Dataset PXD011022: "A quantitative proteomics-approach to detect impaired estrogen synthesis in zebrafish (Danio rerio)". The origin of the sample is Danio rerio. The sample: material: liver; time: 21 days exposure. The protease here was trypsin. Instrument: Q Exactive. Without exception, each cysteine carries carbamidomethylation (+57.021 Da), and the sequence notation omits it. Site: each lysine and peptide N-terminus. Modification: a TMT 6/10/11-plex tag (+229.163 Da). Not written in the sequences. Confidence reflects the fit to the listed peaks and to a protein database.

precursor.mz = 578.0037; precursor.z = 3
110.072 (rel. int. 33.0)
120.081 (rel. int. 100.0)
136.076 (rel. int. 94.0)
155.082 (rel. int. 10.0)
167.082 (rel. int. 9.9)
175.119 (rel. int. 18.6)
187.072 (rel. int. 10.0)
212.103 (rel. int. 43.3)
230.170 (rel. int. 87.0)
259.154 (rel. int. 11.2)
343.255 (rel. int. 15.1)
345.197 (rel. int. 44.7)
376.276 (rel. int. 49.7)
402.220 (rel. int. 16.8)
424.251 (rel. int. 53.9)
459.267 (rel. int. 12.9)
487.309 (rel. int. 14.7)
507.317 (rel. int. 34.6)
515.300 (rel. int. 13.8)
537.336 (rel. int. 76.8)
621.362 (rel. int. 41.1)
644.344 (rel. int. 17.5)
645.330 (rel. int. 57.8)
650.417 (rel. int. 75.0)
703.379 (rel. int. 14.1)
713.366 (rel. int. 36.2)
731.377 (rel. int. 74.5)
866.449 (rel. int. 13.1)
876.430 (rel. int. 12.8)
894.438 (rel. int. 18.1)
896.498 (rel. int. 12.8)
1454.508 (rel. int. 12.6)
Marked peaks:
mz,ion
175.119,y1
459.267,y5
645.330,y7
424.251,b2
537.336,b3
650.417,b4
110.072,immonium H
230.170,whole tag
Match: HGLIPNLLGEGVGAR
Match confidence: 0.90
Runners-up: n/a
PTMs: only the fixed ones
Elemental formula: C74[13C]4H131N22[15N]O21
Calculated mass: 1730.9994 Da
Precursor error: -5.9 ppm
Matched intensity: 37%
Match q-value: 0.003
Protein match: Glycogen debranching enzyme isoform X2 (agla, A0AC58H2E3)
Position in protein: 1134-1148
Taxon: Danio rerio
Precursor neutral mass: 1730.989 Da
Stretches of unproven order: H1-G2, P5-L8, G9-E10, G11-A14